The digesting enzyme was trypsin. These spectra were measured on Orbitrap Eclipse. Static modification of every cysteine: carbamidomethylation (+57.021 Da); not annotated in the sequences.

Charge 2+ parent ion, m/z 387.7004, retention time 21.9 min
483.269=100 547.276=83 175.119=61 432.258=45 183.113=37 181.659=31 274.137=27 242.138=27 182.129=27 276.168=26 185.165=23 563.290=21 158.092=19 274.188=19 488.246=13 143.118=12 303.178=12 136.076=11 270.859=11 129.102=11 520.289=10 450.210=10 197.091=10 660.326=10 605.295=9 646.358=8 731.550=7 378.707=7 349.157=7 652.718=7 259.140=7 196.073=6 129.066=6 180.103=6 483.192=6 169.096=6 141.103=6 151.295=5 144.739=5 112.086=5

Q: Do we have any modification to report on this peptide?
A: Yes, the following: oxidation on M5.

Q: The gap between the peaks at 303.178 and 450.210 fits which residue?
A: Observed difference: 147.032. Matching residue: methionine (M) with oxidation. Residue mass: 147.035.

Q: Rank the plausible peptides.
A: AGVPM[Oxidation]QR
Est. probability: 99%
Runners-up: none in contention

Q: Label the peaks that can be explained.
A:
| m/z | ion |
|---|---|
| 112.086 | imm R-NH3 |
| 129.066 | b2 |
| 158.092 | y1-NH3 |
| 175.119 | y1 |
| 242.138 | y4-CH4SO 2+ |
| 274.137 | y4 2+ |
| 303.178 | y2 |
| 450.210 | y3 |
| 483.269 | y4-CH4SO |

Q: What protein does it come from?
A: Putative antitoxin VapB45 (vapB45, O53464), residues 85 to 91 (shared; other genes: 2).

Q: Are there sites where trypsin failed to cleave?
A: Zero missed sites.

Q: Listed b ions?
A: b2.